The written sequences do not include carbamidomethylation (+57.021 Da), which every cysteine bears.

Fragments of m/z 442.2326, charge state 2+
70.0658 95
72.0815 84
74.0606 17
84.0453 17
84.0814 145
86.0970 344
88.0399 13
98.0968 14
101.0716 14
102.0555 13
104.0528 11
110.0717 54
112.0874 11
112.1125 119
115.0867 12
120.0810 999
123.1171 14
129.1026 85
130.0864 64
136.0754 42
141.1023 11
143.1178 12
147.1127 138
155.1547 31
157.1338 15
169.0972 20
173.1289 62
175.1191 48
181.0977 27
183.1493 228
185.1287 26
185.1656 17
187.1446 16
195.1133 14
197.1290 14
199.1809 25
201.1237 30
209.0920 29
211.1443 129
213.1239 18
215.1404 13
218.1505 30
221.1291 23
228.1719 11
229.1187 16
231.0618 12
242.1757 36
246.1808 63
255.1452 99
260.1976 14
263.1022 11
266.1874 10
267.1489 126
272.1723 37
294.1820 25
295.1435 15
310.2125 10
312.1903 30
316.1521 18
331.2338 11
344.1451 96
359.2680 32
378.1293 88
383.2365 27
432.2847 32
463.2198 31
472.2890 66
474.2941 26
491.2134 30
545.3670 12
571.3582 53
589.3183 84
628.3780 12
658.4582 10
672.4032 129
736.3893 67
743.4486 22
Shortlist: {"FFDDLVK": 0.99}
Mods: none
Calculated mass: 882.4487 Da
Error: +2.2 ppm
Bonds covered: 6 of 6
From protein: START domain-containing protein (CELE_H35B03.1, Q9TYZ4)
Residues: 81-87
Organism: Caenorhabditis elegans
Measured neutral mass: 882.451 Da
Annotation: F immonium 120.0810, L/I immonium 86.0970, K-NH3 immonium 84.0814, y1 147.1127, a2 267.1489, int. DDL 344.1451, int. FDD 378.1293, y1-H2O 129.1026, V immonium 72.0815, y5 589.3183, y6 736.3893, y1-NH3 130.0864, y2 246.1808, y3 359.2680, int. DL-CO 201.1237, int. FDDL 491.2134, y4 474.2941, int. DL 229.1187, b2 295.1435, D immonium 88.0399, int. DD 231.0618, y2-H2O 228.1719, int. FD 263.1022

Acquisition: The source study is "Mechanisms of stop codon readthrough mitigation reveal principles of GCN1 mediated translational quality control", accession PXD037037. The study covers Caenorhabditis elegans and Homo sapiens. The protease here was trypsin. Measured on Q Exactive HF (HCD).